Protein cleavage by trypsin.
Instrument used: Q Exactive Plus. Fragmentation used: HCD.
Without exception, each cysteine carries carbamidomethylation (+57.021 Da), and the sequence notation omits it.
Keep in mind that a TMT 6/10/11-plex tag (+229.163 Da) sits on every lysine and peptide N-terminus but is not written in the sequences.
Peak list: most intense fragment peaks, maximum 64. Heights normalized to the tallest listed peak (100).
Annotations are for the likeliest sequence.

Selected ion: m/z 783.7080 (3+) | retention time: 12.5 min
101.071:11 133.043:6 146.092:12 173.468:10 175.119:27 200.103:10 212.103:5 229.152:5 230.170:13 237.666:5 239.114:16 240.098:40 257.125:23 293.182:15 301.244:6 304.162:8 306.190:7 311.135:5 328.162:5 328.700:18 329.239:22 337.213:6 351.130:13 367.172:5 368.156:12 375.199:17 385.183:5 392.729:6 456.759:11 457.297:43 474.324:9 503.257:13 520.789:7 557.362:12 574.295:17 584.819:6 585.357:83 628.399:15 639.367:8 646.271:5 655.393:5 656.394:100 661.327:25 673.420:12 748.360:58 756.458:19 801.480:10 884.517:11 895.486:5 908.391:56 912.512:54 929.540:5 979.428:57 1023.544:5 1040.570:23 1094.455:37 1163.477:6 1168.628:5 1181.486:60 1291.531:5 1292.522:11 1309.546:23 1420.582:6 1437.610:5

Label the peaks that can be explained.
175.119 y1 +R, 304.162 y2 +E, 375.199 y3 +A, 503.257 y4 +Q, 574.295 y5 +A, 661.327 y6 +S, 748.360 y7 +S, 908.391 y8 +C, 979.428 y9 +A, 1094.455 y10 +D, 1181.486 y11 +S, 1309.546 y12 +Q, 1437.610 y13 +Q, 329.239 b1 +V, 457.297 b2 +Q, 585.357 b3 +Q, 656.394 b4 +A, 912.512 b6 +QQ, 1040.570 b7 +Q, 1168.628 b8 +Q, 1163.477 y11-H2O, 1291.531 y12-H2O, 1292.522 y12-NH3, 646.271 y12-H2O++, 1420.582 y13-NH3, 639.367 b4-NH3, 895.486 b6-NH3, 1023.544 b7-NH3, 301.244 a1, 557.362 a3, 628.399 a4, 884.517 a6, 200.103 int QA, 257.125 int QQ, 328.162 int QQA, 385.183 int QQQ, 101.071 imm. Q, 133.043 imm. C(cam), 230.170 intact tag

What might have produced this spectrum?
VQQAQQQQSDACSSAQAER
Match probability: 0.99
Alternatives: none

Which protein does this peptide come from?
Putative sequence-specific DNA binding protein (CTHT_0003180, G0RZJ5, Chaetomium thermophilum), residues 1218 to 1236.

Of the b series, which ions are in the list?
b1, b2, b3, b4, b6, b7 and b8.

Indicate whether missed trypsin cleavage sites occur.
It has none.

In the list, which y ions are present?
y1, y2, y3, y4, y5, y6, y7, y8, y9, y10, y11, y12 and y13.